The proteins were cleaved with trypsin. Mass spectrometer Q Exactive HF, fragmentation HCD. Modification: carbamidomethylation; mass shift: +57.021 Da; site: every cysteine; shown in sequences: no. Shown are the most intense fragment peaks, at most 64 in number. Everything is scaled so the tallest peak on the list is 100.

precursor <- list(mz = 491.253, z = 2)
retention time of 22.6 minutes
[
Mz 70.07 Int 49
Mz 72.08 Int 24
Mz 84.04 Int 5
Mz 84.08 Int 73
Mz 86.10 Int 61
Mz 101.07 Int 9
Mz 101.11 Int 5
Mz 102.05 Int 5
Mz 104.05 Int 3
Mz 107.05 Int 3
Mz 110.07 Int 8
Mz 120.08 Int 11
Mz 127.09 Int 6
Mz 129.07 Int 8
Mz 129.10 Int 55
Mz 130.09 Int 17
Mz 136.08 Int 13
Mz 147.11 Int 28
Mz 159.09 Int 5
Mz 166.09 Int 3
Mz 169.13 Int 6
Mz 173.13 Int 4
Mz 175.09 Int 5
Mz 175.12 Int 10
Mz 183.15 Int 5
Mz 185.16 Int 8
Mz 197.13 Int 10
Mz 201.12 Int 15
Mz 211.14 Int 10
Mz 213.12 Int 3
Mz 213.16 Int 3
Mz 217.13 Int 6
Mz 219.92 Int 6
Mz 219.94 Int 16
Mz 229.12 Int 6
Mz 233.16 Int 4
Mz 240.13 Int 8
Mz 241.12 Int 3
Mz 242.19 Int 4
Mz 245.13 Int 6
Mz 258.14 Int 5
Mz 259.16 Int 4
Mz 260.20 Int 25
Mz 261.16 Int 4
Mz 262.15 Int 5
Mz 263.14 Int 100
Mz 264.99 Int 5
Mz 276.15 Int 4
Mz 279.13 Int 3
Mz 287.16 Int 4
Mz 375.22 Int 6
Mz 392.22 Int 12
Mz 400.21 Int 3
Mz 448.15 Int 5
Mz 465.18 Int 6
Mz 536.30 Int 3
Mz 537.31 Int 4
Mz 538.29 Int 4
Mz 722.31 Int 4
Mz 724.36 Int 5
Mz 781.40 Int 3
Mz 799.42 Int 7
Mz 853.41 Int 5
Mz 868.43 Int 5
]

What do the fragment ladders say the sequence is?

Charge 2+ and m/z 491.253 put the neutral mass of the precursor at 980.491 Da.

y-ion series, C-terminus onward, starting at 19.018 (water plus a proton):
y1 147.11: +128.09 = K
y2 260.20: +113.09 = L/I
y3 375.22: +115.02 = D
y4 538.29: +163.07 = Y
y5 724.36: +186.07 = W
y6 853.41: +129.05 = E
MH+ - last y ion: 128.09 = K

The peptide in the match is KEWYDLK, at 980.497 Da by calculation. These steps cannot tell L from I.

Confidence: 90%
What each peak is:
84.04	imm. E-H2O
84.08	imm. K-NH3
86.10	imm. L/I
101.11	a1
102.05	imm. E
129.10	y1-H2O
130.09	y1-NH3
136.08	imm. Y
147.11	y1
159.09	imm. W
240.13	b2-H2O
241.12	b2-NH3
242.19	y2-H2O
260.20	y2
375.22	y3
465.18	internal WYD
538.29	y4
722.31	b5
724.36	y5
853.41	y6